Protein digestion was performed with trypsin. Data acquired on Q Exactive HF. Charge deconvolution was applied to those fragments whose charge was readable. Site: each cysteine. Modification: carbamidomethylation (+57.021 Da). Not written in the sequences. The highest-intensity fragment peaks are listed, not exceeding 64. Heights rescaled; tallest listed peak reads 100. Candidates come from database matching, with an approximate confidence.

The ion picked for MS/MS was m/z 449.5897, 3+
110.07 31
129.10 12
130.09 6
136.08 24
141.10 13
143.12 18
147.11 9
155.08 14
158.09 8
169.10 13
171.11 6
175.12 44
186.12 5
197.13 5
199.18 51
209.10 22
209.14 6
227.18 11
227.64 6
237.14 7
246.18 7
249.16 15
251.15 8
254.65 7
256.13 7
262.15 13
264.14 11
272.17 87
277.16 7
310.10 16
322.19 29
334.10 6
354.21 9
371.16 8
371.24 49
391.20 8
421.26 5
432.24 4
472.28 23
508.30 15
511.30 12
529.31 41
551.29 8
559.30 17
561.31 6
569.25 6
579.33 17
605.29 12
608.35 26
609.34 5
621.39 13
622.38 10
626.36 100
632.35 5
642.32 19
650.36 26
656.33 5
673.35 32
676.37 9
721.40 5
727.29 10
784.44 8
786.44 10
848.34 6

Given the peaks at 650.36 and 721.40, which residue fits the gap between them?
The peaks are 71.04 apart, matching alanine (A) with residue mass 71.04.

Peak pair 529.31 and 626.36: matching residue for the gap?
The peaks are 97.05 apart, matching proline (P) with residue mass 97.05.

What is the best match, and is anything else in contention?
AHLVTGAAPGTPVR
Confidence: firm

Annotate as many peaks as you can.
175.12 y1
371.24 y3
186.12 y3²⁺
529.31 y5
626.36 y6
209.10 b2
322.19 b3
421.26 b4
579.33 b6
650.36 b7
721.40 b8
158.09 y1-NH3
354.21 y3-NH3
227.64 y4-H2O²⁺
511.30 y5-H2O
608.35 y6-H2O
609.34 y6-NH3
561.31 b6-H2O
632.35 b7-H2O
141.10 AP-CO internal
155.08 PG internal
169.10 AP internal
197.13 PV internal
251.15 HL internal
256.13 PGT internal
110.07 immonium H

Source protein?
DUF2264 domain-containing protein (SRIMR7_22635, A0ABY3Z3V7), residues 528 to 541.

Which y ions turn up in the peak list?
y1, y3, y5 and y6.

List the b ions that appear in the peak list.
b2, b3, b4, b6, b7 and b8.

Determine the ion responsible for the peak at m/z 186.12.
The signal at m/z 186.12 is annotated y3²⁺: the last 3 residues (PVR), charge 2+.